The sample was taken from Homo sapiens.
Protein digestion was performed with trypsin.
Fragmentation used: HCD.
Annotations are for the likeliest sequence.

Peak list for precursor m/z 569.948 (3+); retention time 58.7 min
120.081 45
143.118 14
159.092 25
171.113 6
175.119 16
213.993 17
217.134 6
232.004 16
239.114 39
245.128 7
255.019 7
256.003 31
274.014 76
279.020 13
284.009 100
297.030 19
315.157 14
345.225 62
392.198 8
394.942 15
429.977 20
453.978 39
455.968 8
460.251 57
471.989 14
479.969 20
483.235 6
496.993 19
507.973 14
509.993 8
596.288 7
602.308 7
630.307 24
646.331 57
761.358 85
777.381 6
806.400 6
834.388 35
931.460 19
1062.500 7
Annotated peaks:
- imm. F, 120.081
- int(GL-CO), 143.118
- imm. W, 159.092
- int(GL), 171.113
- y1+, 175.119
- int(PF-CO), 217.134
- b2+, 239.114
- int(PF), 245.128
- y5-NH3++, 315.157
- y3+, 345.225
- int(PFF), 392.198
- y4+, 460.251
- b4+, 483.235
- int(PFFFG), 596.288
- a5+, 602.308
- b5+, 630.307
- y5+, 646.331
- y6+, 761.358
- b6+, 777.381
- a7+, 806.400
- b7+, 834.388
- y8+, 931.460
- b9+, 1062.500
Leading candidate: THPFFFGLDWDGLR
Estimated confidence: 99%
Chemical formula: C83H110N20O20; Protein match: Myotonin-protein kinase (DMPK, Q09013); Protein positions: 335-348; Measured neutral mass: 1706.822 Da